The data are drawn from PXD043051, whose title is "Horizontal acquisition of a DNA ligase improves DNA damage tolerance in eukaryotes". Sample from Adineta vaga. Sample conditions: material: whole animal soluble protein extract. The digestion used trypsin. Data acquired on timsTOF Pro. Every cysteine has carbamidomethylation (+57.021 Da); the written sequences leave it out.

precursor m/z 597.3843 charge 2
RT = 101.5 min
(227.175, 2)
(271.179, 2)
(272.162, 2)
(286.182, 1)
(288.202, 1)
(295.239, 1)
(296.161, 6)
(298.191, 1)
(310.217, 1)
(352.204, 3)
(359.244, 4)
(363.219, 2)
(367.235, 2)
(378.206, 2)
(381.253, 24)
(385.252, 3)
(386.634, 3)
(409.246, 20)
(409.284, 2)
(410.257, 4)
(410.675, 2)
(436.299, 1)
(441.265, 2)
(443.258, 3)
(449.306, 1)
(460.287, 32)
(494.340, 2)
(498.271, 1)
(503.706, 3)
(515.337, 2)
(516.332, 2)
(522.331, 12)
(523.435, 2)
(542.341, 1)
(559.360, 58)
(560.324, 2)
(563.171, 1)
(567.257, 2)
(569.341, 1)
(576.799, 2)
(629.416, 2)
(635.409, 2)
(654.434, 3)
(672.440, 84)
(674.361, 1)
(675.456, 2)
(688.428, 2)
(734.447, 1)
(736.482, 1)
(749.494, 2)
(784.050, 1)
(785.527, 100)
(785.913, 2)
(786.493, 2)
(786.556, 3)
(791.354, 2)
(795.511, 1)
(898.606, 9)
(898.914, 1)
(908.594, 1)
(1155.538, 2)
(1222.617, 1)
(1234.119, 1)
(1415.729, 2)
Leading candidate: (pyro)-QALILLVTALR
Estimated probability: 0.99
Modifications: cyclisation to pyroglutamate on the N-terminus; Formula: C56H100N14O14; Calculated monoisotopic mass: 1192.7543 Da; Precursor error: -0.2 ppm; Backbone bonds with an ion: 7 of 10; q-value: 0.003
Matched peaks: 288.202 (y2) | 359.244 (y3) | 460.287 (y4) | 559.360 (y5) | 672.440 (y6) | 785.527 (y7) | 898.606 (y8) | 296.161 (b3) | 409.246 (b4) | 522.331 (b5) | 635.409 (b6) | 271.179 (y2-NH3) | 443.258 (y4-NH3) | 654.434 (y6-H2O) | 227.175 (int LI) | 272.162 (int VTA)